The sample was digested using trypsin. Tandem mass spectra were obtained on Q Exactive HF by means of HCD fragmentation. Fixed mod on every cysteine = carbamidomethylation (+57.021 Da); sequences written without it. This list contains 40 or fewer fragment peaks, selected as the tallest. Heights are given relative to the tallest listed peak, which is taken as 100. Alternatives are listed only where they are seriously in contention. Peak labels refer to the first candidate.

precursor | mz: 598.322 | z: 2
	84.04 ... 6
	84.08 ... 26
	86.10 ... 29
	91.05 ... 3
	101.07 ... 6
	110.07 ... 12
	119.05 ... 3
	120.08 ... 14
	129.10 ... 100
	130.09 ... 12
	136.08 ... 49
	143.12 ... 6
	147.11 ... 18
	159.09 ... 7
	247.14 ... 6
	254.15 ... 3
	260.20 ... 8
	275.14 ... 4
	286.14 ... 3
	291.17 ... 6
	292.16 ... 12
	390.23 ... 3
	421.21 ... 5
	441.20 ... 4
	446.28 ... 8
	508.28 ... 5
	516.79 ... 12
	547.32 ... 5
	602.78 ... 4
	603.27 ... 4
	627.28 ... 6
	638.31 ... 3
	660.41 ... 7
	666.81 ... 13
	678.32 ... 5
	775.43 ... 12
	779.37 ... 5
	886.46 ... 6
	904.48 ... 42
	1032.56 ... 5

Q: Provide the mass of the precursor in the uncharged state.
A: With 1.00728 as the proton mass, (m/z − 1.00728) × 2 = 1194.629 Da.

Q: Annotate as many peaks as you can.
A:
mz,ion
147.11,y1+ +K
260.20,y2+ +L
446.28,y3+ +W
547.32,y4+ +T
660.41,y5+ +L
775.43,y6+ +D
904.48,y7+ +E
1032.56,y8+ +K
516.79,y8++
292.16,b2+ +YK
421.21,b3+ +E
129.10,y1-H2O+
130.09,y1-NH3+
886.46,y7-H2O+
508.28,y8-NH3++
275.14,b2-NH3+
84.04,immonium E-H2O
84.08,immonium K-NH3
86.10,immonium L/I
136.08,immonium Y
159.09,immonium W

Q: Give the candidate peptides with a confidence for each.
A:
1. YKEDLTWLK	very strong, 99%

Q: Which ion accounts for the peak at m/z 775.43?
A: The ion observed at m/z 775.43 is y6+. It represents the last 6 residues (DLTWLK), charge 1+.

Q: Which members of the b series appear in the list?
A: b2 and b3.

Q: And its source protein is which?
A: Nebulin (Neb, A0A571BF58), residues 6060 to 6068.